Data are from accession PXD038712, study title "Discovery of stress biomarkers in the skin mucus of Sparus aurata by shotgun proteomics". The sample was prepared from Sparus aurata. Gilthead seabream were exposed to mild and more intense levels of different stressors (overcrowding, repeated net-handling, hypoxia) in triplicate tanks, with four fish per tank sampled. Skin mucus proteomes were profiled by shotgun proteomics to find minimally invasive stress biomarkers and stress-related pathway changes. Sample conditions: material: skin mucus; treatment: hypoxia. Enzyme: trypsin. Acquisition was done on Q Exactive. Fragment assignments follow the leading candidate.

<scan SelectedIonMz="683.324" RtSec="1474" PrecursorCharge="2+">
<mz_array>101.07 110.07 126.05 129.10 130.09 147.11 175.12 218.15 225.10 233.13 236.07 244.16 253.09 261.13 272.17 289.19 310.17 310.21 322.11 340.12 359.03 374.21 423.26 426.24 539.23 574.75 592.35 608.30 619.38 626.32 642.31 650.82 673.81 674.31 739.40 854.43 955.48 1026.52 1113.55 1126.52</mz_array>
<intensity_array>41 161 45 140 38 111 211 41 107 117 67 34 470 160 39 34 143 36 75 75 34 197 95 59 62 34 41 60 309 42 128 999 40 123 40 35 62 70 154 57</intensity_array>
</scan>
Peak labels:
| m/z | ion |
|---|---|
| 147.11 | y1+ +K |
| 218.15 | y2+ +A |
| 289.19 | y3+ +A |
| 426.24 | y4+ +H |
| 626.32 | y6+ +AE |
| 739.40 | y7+ +L |
| 854.43 | y8+ +D |
| 955.48 | y9+ +T |
| 1026.52 | y10+ +A |
| 1113.55 | y11+ +S |
| 253.09 | b2+ +DH |
| 340.12 | b3+ +S |
| 539.23 | b10++ |
| 574.75 | b11++ +A |
| 129.10 | y1-H2O+ |
| 130.09 | y1-NH3+ |
| 322.11 | b3-H2O+ |
| 225.10 | a2+ |
| 674.31 | precursor-H2O++ |
| 110.07 | H immonium |
Match: DHSATDLAEHAAK
Match confidence: firm, 99%
Modified residues: none
Cleavages seen: 10 of 12
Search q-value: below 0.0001
Source protein: Acetyl-CoA acyltransferase 2 (ACAA2, A0A671TJ96)
Taxon: Sparus aurata